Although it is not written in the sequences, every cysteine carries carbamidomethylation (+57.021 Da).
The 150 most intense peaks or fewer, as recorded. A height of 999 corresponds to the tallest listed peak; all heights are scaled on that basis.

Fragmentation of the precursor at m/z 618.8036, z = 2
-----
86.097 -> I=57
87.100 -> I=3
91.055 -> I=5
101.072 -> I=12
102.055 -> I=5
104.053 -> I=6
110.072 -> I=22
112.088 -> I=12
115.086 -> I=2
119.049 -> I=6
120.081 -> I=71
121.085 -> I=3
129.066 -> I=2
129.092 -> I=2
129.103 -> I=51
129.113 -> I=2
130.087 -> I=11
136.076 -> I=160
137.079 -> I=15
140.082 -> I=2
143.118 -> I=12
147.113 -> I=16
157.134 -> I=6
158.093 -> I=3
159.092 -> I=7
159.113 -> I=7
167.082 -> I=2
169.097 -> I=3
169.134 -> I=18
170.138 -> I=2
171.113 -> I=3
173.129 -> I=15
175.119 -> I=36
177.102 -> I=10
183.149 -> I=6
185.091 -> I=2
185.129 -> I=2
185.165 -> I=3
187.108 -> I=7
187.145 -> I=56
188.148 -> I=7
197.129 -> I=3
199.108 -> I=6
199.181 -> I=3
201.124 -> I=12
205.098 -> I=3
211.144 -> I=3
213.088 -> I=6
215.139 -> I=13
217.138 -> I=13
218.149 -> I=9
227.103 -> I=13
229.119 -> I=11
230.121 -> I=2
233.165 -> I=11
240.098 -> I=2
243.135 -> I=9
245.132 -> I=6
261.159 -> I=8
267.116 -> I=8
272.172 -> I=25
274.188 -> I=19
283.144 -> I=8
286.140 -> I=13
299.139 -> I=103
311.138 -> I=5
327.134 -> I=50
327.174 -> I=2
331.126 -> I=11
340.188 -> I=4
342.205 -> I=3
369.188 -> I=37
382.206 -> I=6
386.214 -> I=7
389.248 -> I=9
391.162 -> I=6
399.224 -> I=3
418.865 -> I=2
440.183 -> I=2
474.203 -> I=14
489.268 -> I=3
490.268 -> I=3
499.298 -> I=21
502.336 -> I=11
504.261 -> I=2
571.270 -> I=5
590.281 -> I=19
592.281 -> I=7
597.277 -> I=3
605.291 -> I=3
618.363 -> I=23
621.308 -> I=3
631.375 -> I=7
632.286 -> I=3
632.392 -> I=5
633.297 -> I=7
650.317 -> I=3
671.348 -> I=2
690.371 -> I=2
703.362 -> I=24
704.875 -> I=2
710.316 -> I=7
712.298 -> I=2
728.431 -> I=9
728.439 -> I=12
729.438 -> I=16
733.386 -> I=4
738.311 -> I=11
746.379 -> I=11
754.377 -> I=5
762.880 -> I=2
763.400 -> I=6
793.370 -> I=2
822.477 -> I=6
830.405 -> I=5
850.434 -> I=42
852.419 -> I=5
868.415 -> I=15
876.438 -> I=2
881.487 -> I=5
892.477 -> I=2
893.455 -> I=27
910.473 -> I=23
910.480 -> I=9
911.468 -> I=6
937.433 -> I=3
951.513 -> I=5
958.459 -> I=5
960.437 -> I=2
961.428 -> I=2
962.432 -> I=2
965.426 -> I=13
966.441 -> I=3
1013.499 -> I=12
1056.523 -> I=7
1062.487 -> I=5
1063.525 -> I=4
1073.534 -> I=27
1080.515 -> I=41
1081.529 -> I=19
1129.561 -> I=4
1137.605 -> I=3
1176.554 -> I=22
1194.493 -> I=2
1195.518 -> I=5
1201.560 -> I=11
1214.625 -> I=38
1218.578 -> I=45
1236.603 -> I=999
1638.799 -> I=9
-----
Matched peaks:
mz,ion
175.119,y(1) +R
272.172,y(2) +P
386.214,y(3) +N
499.298,y(4) +I
650.317,y(5) +E[Cation:Na]
763.400,y(6) +I
382.206,y(6)(2+)
910.473,y(7) +F
1073.534,y(8) +Y
327.134,b(2) +YY
474.203,b(3) +F
738.311,b(5) +IE[Cation:Na]
965.426,b(7) +IN
1062.487,b(8) +P
158.093,y(1)-17
369.188,y(3)-17
633.297,y(5)-17
746.379,y(6)-17
892.477,y(7)-18
893.455,y(7)-17
1056.523,y(8)-17
299.139,a(2)
710.316,a(5)
1236.603,prec
86.097,immonium L/I
112.088,immonium R-17
120.081,immonium F
129.113,immonium R
136.076,immonium Y
87.100,immonium L/I M+1
121.085,immonium F M+1
137.079,immonium Y M+1
Plausible peptides:
1) YYFIEINPR + a sodium ion in place of a proton (+21.982 Da) (site open) [90%]
Protein match: Pyruvate carboxylase (SMACR_05967, A0A8S8ZUM7); Location: 307-315; Protein's organism: Sordaria macrospora; Neutral mass: 1235.593 Da

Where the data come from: Sample species: Sordaria macrospora. Sample conditions: material: mycelium; medium: Sordaria Westergaard's medium with 50 nM biotin and 40 mg/L arginine; time: 4 days growth; treatment: biotin boost 10 µM, 30 min; extract: biotin affinity purification (Strep-Tactin). Enzymatic digestion was performed using trypsin. Acquisition instrument: Q Exactive HF. Multiply charged fragments may be listed at their singly charged m/z, since the data were charge-deconvoluted.